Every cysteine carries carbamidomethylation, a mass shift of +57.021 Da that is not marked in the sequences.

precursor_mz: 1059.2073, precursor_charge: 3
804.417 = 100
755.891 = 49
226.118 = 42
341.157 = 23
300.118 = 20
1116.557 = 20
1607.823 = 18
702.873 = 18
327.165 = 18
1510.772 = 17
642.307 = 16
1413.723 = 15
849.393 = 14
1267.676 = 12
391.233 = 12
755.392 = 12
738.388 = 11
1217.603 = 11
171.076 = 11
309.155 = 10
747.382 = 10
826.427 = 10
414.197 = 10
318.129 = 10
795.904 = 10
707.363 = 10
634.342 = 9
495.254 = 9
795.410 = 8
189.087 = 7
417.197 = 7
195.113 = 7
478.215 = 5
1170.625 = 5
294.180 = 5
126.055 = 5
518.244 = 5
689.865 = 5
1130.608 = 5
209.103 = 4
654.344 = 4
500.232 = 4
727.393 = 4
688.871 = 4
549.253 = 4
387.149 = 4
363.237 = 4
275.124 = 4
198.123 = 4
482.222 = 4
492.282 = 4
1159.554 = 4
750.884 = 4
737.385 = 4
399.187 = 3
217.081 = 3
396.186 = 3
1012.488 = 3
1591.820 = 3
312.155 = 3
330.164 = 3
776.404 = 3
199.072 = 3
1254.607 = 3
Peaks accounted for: 341.157: y3 +HAN | 478.215: y4 +H | 549.253: y5 +A | 849.393: y9 | 1116.557: y12 +GPI | 1217.603: y13 +T | 1413.723: y15 +PV | 707.363: y15(2+) | 1510.772: y16 +P | 755.891: y16(2+) | 1607.823: y17 +P | 804.417: y17(2+) | 189.087: b2 +TS | 318.129: b3 +E | 518.244: b5 +LS | 1159.554: b11 | 747.382: y16-NH3(2+) | 795.410: y17-H2O(2+) | 795.904: y17-NH3(2+) | 171.076: b2-H2O | 300.118: b3-H2O | 500.232: b5-H2O | 1012.488: b10-H2O | 1254.607: b12-H2O | 195.113: PP internal | 198.123: PQ-CO internal | 199.072: SE-H2O internal | 209.103: AH internal | 217.081: SE internal | 226.118: PQ internal | 275.124: HH internal | 294.180: PPV internal | 309.155: PQT-H2O internal | 312.155: SEL-H2O internal | 327.165: PQT internal | 330.164: SEL internal | 391.233: PPPV internal | 414.197: SPQT internal | 417.197: SELS internal | 492.282: PPPVT internal | 642.307: PQTSVE internal
Best hit: TSELSPQTSVELAPQPPPVTGPIGSGVAHHAN (prob. 90%)
Mods: none; Chemical formula: C138H219N39O47; Theoretical neutral mass: 3174.5946 Da; Intensity explained: 79%; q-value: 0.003; Observed mass: 3174.600 Da; Termini: one end was not made by the enzyme; Order not fixed by the main ion series: T1-S2, L4-S5, P6-E11, L12-Q15, P18-V19, G21-I23, G24-V27, H30-N32

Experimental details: Digestion was done with trypsin. Instrument of acquisition: Orbitrap Fusion.